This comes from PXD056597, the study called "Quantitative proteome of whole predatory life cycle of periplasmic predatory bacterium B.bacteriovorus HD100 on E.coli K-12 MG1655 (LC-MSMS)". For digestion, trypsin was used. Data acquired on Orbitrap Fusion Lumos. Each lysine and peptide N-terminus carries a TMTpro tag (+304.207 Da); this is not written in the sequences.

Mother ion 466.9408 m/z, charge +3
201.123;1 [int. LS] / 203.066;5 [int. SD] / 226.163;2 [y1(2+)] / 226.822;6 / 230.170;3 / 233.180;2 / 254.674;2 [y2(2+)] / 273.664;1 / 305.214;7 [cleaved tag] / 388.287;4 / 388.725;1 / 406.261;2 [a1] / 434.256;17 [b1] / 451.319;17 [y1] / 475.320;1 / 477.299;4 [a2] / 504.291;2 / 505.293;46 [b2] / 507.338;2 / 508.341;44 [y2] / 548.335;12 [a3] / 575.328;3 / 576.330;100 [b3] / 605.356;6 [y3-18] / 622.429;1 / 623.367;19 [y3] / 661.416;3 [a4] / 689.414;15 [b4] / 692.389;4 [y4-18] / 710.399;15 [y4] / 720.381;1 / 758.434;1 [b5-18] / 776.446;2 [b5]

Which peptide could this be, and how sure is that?
EAALSDGK [99%]

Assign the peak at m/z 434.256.
Assignment for m/z 434.256: b1, i.e. the first residue (E), charge 1+.